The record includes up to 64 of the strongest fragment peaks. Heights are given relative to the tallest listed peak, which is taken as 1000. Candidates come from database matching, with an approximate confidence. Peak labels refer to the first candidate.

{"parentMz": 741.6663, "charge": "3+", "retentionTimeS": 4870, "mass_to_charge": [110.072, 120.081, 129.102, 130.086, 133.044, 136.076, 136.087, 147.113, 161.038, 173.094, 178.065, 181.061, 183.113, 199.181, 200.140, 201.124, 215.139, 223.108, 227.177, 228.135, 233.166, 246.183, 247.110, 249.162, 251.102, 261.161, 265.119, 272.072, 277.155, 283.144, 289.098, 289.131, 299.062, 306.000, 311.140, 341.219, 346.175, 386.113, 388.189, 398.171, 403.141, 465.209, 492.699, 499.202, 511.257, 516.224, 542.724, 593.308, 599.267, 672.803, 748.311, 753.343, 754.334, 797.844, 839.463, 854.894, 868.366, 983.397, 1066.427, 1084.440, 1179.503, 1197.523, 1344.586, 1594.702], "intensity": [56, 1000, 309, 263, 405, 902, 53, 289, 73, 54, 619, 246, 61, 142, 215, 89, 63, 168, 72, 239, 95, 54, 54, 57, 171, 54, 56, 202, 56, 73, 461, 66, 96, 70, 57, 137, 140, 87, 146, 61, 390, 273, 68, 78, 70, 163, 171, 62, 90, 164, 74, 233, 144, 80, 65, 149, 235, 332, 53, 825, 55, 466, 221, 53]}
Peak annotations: 147.11 is y1 | 465.21 is y4 | 593.31 is y5 | 753.34 is y6 | 868.37 is y7 | 983.40 is y8 | 1084.44 is y9 | 542.72 is y9^2 | 1197.52 is y10 | 599.27 is y10^2 | 1344.59 is y11 | 672.80 is y11^2 | 754.33 is y12^2 | 1594.70 is y13 | 797.84 is y13^2 | 289.10 is b2 | 403.14 is b3 | 516.22 is b4 | 129.10 is y1-H2O | 130.09 is y1-NH3 | 1066.43 is y9-H2O | 1179.50 is y10-H2O | 272.07 is b2-NH3 | 386.11 is b3-NH3 | 499.20 is b4-NH3 | 133.04 is a1 | 183.11 is int(LS-H2O) | 199.18 is int(LL-CO) | 200.14 is int(NL-CO) | 201.12 is int(LS) | 215.14 is int(IT) | 223.11 is int(SY-CO) | 227.18 is int(LL) | 228.14 is int(NL) | 233.17 is int(FI-CO) | 251.10 is int(SY) | 261.16 is int(FI) | 283.14 is int(YF-CO) | 289.13 is int(C[Carbamidomethyl]K) | 311.14 is int(YF) | 341.22 is int(NLL) | 398.17 is int(SYF) | 511.26 is int(LSYF) | 120.08 is immonium F | 136.08 is immonium Y
Hits:
- C[Carbamidomethyl]QNLLSYFITDDC[Carbamidomethyl]KGC[Carbamidomethyl]TK 0.99
Elemental formula: C93H147N25O32S3
Theoretical neutral mass: 2221.9806 Da
Matched intensity: 82%
Cleavages seen: 14 of 17
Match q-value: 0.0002
Protein's organism: Clostridioides difficile
Precursor neutral mass: 2221.977 Da
Residues the ladder does not order: C1-Q2, G15-T17

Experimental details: Source organism: Clostridioides difficile 630. Experimental condition: strain: 630; material: spores; extract: total spore proteins, urea 8 M. For digestion, trypsin was used. MS2 spectra: HCD, acquired on Q Exactive HF.